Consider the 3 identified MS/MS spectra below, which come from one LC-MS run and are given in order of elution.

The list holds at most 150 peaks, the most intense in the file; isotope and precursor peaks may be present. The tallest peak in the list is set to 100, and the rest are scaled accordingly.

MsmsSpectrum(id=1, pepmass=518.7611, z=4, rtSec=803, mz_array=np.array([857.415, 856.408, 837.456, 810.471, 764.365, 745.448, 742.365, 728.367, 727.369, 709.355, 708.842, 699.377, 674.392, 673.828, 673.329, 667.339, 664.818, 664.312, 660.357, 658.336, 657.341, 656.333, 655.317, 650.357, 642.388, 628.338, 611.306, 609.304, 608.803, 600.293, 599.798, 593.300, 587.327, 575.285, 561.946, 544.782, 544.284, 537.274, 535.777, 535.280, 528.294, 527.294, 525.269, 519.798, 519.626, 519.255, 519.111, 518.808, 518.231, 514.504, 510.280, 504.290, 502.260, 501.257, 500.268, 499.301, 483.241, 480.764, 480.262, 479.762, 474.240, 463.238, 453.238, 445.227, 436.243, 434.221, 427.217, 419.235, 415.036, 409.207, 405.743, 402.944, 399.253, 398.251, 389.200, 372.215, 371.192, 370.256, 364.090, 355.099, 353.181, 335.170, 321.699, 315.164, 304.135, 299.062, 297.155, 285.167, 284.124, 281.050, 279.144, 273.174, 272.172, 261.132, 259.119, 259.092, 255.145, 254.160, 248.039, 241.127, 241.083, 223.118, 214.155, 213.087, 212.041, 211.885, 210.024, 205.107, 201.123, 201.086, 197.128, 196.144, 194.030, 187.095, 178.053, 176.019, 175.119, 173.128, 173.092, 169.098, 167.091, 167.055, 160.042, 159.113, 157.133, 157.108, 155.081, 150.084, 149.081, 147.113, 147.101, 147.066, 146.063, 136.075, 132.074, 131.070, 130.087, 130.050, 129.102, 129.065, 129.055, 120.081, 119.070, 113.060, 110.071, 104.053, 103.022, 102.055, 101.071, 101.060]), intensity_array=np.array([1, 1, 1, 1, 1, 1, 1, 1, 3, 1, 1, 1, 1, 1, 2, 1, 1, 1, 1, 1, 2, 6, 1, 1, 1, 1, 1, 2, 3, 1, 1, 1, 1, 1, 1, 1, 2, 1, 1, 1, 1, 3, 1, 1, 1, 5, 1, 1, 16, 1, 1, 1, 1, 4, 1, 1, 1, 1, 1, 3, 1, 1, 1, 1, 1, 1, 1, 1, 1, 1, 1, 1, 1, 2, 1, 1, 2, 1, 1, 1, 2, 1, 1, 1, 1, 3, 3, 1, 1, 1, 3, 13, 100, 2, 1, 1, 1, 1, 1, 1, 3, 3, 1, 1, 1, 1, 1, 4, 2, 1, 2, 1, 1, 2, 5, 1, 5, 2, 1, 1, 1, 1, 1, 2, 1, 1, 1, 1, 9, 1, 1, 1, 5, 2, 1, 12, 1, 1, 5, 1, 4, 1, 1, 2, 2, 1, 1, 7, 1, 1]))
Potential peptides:
* RQLEEAEEESQRINANR (90%)
Peak assignments: immonium E (102.06); b5 (656.33); y1 (175.12); y10++ (608.80); y8++ (479.76); b6 (727.37); b4 (527.29); b3 (398.25); y9++ (544.28); y11++ (673.33); b5 M+1 (657.34); y10++ M+1 (609.30); b4-H2O++ (255.15); y9++ M+1 (544.78); y11++ M+1 (673.83); b7 (856.41); y8++ M+1 (480.26); y4 (474.24); b6-H2O (709.36); y12++ (708.84); a5 (628.34); b2 (285.17); a3 (370.26); b6 M+1 (728.37); y11-NH3++ (664.82); immonium Q (101.07); b4 M+1 (528.29); y9-NH3++ (535.78); y10-NH3++ (600.29); precursor-NH3++++ (514.50); y10-H2O++ (599.80); y7++ (436.24); a6 (699.38); y13-H2O++ (764.37); y9-H2O++ (535.28); y5 (587.33); b3 M+1 (399.25); y6++ (372.22); y11-H2O++ (664.31); b7 M+1 (857.42); y8++ M+2 (480.76); a4 (499.30); y1-H2O (157.11)

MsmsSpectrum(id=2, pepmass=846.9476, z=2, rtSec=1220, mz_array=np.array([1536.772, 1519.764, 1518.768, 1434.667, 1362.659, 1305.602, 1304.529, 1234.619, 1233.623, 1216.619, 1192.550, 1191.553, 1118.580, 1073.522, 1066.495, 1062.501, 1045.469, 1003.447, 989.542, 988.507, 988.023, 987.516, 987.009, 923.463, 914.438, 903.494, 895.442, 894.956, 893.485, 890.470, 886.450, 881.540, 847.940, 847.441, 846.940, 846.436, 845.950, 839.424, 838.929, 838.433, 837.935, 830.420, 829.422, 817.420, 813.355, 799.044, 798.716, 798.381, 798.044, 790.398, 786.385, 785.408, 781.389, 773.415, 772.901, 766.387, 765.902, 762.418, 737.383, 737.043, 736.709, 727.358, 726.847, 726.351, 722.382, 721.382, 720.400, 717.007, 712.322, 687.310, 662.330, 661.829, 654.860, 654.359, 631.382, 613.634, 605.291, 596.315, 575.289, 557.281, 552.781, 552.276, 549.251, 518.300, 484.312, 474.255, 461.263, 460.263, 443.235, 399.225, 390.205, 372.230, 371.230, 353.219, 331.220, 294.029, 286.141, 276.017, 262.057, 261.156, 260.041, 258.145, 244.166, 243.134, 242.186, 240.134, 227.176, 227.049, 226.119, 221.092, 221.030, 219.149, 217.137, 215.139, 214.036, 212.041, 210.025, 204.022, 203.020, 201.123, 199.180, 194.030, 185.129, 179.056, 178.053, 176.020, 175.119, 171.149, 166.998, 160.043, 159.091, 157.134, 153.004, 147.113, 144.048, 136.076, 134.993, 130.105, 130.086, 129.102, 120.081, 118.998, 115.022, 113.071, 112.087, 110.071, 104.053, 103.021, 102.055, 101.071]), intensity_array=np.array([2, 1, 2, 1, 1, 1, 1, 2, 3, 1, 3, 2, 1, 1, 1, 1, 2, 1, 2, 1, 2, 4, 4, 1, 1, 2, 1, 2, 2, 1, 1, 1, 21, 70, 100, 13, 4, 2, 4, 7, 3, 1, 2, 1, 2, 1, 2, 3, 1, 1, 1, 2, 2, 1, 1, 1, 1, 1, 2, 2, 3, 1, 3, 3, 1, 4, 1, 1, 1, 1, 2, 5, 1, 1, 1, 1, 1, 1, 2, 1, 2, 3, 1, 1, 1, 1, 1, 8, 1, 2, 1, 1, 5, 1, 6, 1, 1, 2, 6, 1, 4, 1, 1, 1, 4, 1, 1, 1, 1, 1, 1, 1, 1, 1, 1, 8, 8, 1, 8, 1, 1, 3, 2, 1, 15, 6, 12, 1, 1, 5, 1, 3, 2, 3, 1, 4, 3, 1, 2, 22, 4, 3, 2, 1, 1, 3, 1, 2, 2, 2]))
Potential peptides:
* LKEIFMQVEDERR (90%)
Peak assignments: precursor++ (846.94); precursor++ M+1 (847.44); precursor++ M+2 (847.94); y1 (175.12); y3 (460.26); precursor-NH3++ (838.43); y2 (331.22); b3 (371.23); y10++ (661.83); b2 (242.19); precursor-NH3++ M+1 (838.93); immonium F (120.08); y11++ (726.35); precursor-H2O++ (837.94); b10 (1233.62); y9-NH3 (1192.55); y11++ M+1 (726.85); y4 (575.29); b12 (1518.77); y10++ M+1 (662.33); y8-NH3 (1045.47); immonium E (102.06); b8 (989.54); b10 M+1 (1234.62); immonium Q (101.07); y12-H2O++ (781.39); y9-H2O (1191.55); precursor-NH3++ M+2 (839.42); y7-NH3 (914.44); b11 (1362.66); y11-NH3 (1434.67); y12++ (790.40); immonium R-NH3 (112.09); y4-H2O (557.28); b6 (762.42); y3-NH3 (443.24); b4 (484.31); y8 (1062.50); y3 M+1 (461.26); b9 (1118.58); y9++ (605.29); internal EIF (390.21); b5 (631.38); internal KEIF (518.30); b3-H2O (353.22); b12 M+1 (1519.76); y5-NH3 (687.31); b3 M+1 (372.23); immonium M (104.05)

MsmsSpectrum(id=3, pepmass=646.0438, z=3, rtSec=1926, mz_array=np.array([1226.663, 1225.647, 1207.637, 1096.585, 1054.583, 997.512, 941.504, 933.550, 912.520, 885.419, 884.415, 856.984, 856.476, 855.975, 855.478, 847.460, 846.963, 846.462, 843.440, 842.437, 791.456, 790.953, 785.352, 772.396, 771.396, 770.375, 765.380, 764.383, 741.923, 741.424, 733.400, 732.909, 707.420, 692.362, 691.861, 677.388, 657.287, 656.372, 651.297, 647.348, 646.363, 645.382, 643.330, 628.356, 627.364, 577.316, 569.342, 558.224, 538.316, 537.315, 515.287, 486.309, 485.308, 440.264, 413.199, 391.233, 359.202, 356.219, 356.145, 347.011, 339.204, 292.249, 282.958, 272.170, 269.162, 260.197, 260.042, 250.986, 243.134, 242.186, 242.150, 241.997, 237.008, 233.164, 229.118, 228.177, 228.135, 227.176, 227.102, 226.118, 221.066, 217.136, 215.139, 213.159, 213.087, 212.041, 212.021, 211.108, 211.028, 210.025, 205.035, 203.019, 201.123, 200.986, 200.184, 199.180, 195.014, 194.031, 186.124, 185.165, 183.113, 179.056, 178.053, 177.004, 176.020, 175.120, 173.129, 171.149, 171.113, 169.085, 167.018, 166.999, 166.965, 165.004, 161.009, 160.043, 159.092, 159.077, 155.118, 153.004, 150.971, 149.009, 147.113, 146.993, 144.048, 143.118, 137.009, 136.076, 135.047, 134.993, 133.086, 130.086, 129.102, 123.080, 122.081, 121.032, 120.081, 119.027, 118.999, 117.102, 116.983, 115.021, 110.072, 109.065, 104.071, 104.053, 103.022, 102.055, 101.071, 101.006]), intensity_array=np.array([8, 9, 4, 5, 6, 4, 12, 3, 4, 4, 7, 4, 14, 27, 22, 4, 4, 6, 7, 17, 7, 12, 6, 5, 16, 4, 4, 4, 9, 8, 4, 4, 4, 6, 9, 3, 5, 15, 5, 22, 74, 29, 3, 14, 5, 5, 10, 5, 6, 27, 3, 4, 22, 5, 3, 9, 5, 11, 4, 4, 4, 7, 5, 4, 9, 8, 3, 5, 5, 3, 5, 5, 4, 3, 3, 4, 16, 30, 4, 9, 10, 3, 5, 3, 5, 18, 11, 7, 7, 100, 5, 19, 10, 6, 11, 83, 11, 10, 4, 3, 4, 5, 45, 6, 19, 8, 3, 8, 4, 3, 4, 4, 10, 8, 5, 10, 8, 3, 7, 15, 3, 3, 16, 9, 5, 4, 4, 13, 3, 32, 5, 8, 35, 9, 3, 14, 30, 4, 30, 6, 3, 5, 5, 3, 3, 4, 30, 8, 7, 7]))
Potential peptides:
* LIEVQDELIRLEPQLK (90%)
Peak assignments: a2 (199.18); y1-H2O (129.10); b2 (227.18); y14++ M+1 (855.98); y14++ (855.48); y4 (485.31); y1 (147.11); y14++ M+2 (856.48); y13++ (790.95); b3 (356.22); a2 M+1 (200.18); y12++ M+1 (741.92); immonium E (102.06); y12++ (741.42); y1-NH3 (130.09); y2 (260.20); y13++ M+1 (791.46); immonium Q (101.07); y12-NH3++ (732.91); b2 M+1 (228.18); y4 M+1 (486.31); y14++ M+3 (856.98); y11++ (677.39); y2-H2O (242.19)

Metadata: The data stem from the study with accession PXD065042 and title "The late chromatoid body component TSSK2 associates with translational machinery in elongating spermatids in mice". The analysed material came from Mus musculus. The sample was digested using trypsin. For these measurements the instrument was Q Exactive HF and fragmentation was done by HCD.